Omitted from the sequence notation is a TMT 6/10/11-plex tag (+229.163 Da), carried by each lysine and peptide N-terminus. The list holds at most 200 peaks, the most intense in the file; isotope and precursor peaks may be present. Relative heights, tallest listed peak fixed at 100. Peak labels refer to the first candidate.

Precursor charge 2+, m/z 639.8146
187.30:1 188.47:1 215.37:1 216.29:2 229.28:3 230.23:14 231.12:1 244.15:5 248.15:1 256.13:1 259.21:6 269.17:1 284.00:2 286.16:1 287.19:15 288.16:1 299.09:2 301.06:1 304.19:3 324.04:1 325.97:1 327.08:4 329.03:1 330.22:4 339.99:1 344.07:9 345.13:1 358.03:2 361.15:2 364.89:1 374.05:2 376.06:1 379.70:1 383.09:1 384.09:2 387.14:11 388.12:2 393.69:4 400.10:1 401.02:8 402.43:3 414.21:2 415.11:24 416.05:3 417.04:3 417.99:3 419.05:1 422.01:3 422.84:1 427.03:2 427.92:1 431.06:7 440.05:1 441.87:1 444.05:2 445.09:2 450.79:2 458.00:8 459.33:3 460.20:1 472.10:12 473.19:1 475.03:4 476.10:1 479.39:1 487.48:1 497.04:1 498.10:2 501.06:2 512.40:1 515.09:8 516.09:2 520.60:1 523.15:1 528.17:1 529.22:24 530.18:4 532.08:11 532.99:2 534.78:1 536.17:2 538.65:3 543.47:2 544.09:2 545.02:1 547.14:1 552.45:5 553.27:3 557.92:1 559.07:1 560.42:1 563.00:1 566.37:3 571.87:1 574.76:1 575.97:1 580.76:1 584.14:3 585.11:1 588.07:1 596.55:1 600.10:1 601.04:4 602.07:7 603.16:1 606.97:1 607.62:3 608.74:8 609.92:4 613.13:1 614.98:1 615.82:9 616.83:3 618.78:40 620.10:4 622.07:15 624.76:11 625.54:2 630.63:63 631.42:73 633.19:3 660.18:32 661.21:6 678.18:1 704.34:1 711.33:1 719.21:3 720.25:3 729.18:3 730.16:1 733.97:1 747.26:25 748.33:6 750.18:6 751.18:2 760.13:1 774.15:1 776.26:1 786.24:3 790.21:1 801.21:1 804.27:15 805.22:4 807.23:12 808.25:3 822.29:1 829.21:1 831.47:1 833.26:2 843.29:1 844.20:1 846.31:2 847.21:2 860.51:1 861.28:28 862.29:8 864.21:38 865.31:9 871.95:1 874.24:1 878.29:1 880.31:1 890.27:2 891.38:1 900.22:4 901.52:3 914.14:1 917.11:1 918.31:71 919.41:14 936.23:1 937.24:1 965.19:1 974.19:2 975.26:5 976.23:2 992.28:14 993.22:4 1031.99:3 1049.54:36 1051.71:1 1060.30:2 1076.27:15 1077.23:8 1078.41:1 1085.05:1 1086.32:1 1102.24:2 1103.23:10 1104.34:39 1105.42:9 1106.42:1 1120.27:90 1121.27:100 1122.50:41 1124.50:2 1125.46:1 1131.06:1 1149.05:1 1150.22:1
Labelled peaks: y4 at 475.03; y5 at 532.08; y7 at 750.18; y8 at 807.23; y9 at 864.21; y10 at 992.28; b1 at 287.19; b2 at 415.11; b3 at 472.10; b4 at 529.22; b5 at 660.18; b6 at 747.26; b7 at 804.27; b8 at 861.28; b9 at 918.31; b10 at 1104.34; y2-NH3 at 344.07; y3-NH3 at 401.02; y5-NH3 at 515.09; y9-NH3 at 847.21; y10-NH3 at 975.26; b6-H2O at 729.18; b7-H2O at 786.24; b9-H2O at 900.22; a2 at 387.14; a6 at 719.21; a8 at 833.26; p-H2O++ at 630.63; b2 isotope at 416.05; b3 isotope at 473.19; y4 isotope at 476.10; y5-NH3 isotope at 516.09; b4 isotope at 530.18; y5 isotope at 532.99; b5 isotope at 661.21; b6-H2O isotope at 730.16; b6 isotope at 748.33; y7 isotope at 751.18; b7 isotope at 805.22; y8 isotope at 808.25; b8 isotope at 862.29; y9 isotope at 865.31; b9 isotope at 919.41; y10-NH3 isotope at 976.23; y10 isotope at 993.22; b10 isotope at 1105.42
ID: GQGGMSGGGWR
Match confidence: 0.99
Modified residues: only the fixed ones; Elemental formula: C50[13C]4H84N17[15N]O16S; Calculated mass: 1277.6138 Da; Share of listed intensity explained: 45%; Bonds covered: 10 of 10; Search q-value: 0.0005; Protein: Heterogeneous nuclear ribonucleoprotein H3 (HNRNPH3, P31942); Protein's organism: Homo sapiens; Precursor neutral mass: 1277.615 Da; Peptide ends: one end was not made by the enzyme; Order not fixed by the main ion series: none

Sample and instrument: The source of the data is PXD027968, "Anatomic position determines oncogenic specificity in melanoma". Sample source (organism): Homo sapiens. The sample: strain: WM3918; material: melanoma cells; genotype: CRKL overexpression; extract: anti-V5 immunoprecipitation; multiplexed groups: V5-tagged CRKL bait (6 replicates) and untagged CRKL control (5 replicates). The digesting enzyme was trypsin. Measured on Orbitrap Fusion Lumos (CID). Fragment tolerance: 0.5 m/z.